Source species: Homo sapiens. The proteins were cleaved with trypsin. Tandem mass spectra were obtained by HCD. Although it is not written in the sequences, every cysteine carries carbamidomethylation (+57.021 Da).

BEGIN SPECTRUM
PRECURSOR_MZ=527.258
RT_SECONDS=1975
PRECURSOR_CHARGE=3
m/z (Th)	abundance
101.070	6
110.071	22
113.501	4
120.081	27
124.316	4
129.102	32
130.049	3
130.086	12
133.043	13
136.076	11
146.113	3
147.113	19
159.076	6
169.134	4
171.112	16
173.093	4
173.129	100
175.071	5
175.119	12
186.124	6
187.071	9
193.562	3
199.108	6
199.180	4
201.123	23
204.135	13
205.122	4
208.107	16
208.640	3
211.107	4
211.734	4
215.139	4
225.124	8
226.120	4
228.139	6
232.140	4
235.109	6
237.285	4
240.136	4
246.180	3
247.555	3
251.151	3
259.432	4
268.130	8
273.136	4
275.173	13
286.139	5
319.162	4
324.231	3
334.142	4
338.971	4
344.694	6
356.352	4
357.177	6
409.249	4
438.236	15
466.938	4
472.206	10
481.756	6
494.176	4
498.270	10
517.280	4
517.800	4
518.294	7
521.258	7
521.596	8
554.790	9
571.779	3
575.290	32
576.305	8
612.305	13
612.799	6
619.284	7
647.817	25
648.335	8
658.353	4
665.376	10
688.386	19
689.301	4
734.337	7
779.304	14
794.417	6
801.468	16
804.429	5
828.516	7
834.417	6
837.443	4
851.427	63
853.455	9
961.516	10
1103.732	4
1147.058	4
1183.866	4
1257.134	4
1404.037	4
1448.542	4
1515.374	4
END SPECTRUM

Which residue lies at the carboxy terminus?
Residue: lysine (K).

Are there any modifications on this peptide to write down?
Yep: acetylation on the N-terminus.

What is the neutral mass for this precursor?
With 1.00728 as the proton mass, (m/z − 1.00728) × 3 = 1578.752 Da.

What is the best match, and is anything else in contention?
(ac)-DKADFCIIHYAGK
Est. probability: 99%

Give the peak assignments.
y1-H2O 129.102, y5 575.290, imm(F) 120.081, y11²⁺ 647.817, imm(H) 110.071, y1 147.113, y6 688.386, y7 801.468, y4 438.236, b6 779.304, imm(C(cam)) 133.043, y2 204.135, y3 275.173, y10²⁺ 612.305, y1-NH3 130.086, imm(Y) 136.076, b4 472.206, y9²⁺ 554.790, p-H2O³⁺+i 521.596, b2-H2O 268.130, b5 619.284, p-H2O³⁺ 521.258, b3 357.177, y2-H2O 186.124, y6²⁺ 344.694, b2 286.139, internal-ADF 334.142, y4-NH3²⁺ 211.107, internal-ADFC 494.176, a1 130.049, b9²⁺ 571.779